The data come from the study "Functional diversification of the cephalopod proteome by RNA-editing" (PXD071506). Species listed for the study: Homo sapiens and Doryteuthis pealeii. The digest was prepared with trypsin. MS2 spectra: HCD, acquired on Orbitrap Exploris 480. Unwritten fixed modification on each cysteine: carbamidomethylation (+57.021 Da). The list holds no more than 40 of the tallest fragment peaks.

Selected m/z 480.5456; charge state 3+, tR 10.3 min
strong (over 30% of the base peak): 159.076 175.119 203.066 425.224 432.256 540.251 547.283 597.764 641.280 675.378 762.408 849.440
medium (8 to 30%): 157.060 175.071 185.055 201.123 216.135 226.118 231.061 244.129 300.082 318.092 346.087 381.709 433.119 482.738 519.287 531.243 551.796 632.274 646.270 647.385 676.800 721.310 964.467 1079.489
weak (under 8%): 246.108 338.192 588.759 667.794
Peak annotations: {"175.119": "y(1)", "432.256": "y(4)", "547.283": "y(5)", "675.378": "y(6)", "338.192": "y(6)(2+)", "762.408": "y(7)", "381.709": "y(7)(2+)", "849.440": "y(8)", "425.224": "y(8)(2+)", "964.467": "y(9)", "482.738": "y(9)(2+)", "1079.489": "y(10)", "540.251": "y(10)(2+)", "597.764": "y(11)(2+)", "641.280": "y(12)(2+)", "676.800": "y(13)(2+)", "159.076": "b(2)", "246.108": "b(3)", "531.243": "y(10)-H2O(2+)", "588.759": "y(11)-H2O(2+)", "632.274": "y(12)-H2O(2+)", "667.794": "y(13)-H2O(2+)", "157.060": "int SS-H2O", "175.071": "int SS", "185.055": "int SD-H2O", "201.123": "int TV", "203.066": "int SD", "216.135": "int SK", "231.061": "int DD", "244.129": "int KD", "300.082": "int SDD-H2O", "318.092": "int SDD", "346.087": "int DDD", "433.119": "int SDDD"}
Top candidate: SASDDDSSKDGTVR
Reliability: 99%
Modifications: none; Molecular formula: C54H90N18O28; Error: -1.5 ppm; Explained intensity: 93%; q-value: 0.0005; Precursor neutral mass: 1438.615 Da